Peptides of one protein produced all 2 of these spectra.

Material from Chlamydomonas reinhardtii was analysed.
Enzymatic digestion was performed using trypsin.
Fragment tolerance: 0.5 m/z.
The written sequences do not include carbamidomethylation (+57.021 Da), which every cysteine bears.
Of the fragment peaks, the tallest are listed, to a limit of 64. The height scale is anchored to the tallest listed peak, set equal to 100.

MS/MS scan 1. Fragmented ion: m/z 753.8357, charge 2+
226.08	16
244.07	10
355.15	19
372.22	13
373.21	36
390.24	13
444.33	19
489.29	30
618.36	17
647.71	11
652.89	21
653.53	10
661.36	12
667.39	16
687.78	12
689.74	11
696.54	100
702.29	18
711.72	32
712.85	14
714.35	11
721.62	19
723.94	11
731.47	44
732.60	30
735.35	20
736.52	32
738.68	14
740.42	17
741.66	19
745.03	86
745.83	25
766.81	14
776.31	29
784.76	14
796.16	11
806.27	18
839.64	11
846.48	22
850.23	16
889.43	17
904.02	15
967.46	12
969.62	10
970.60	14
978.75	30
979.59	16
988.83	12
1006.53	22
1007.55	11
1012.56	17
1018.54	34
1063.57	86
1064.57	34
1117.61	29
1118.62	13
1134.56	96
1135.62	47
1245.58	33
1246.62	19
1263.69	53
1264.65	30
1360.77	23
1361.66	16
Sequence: DKEAGCDLEVQDK, 0.99
Peaks accounted for: b2 at 244.07, b3-H2O at 355.15, y3-H2O at 372.22, b3 at 373.21, y3 at 390.24, b4 at 444.33, y4 at 489.29, y5 at 618.36, b6 at 661.36, y12 2+ at 696.54, y6 at 731.47, precursor-H2O 2+ at 745.03, b7 at 776.31, y7 at 846.48, b8 at 889.43, y8 at 1006.53, y8 isotope at 1007.55, b9 at 1018.54, y9 at 1063.57, y9 isotope at 1064.57, b10 at 1117.61, b10 isotope at 1118.62, y10 at 1134.56, y10 isotope at 1135.62, b11 at 1245.58, y11 at 1263.69, y11 isotope at 1264.65, b12 at 1360.77, b12 isotope at 1361.66

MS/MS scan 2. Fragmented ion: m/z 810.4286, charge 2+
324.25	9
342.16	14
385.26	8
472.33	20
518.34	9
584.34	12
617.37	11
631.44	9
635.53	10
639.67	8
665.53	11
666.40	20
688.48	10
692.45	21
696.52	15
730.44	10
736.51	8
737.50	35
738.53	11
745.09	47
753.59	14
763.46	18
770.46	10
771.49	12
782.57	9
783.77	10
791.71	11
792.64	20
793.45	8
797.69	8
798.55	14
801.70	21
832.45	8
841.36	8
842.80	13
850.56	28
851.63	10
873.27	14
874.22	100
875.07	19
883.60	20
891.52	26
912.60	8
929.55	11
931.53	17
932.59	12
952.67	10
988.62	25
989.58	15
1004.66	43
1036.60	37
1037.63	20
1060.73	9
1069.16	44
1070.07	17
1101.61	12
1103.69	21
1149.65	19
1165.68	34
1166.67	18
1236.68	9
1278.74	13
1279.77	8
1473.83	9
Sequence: MPLLEWLANNYKK, 0.99
Peaks accounted for: b3-H2O at 324.25, b3 at 342.16, b5 at 584.34, y5 at 666.40, y11 2+ at 696.52, y6 at 737.50, y6 isotope at 738.53, y12 2+ at 745.09, b6 at 770.46, precursor-H2O 2+ at 801.70, y7 at 850.56, y7 isotope at 851.63, b7 at 883.60, y8 at 1036.60, y8 isotope at 1037.63, y9 at 1165.68, y9 isotope at 1166.67, y10 at 1278.74, y10 isotope at 1279.77, b12 at 1473.83

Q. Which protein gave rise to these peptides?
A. Eukaryotic release factor 1 (CHLRE_13g587050v5, Q8VZZ5).

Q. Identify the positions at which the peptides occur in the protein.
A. DKEAGCDLEVQDK (358-370), MPLLEWLANNYKK (371-383).

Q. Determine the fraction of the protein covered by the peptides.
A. 26 of 438 residues (6%).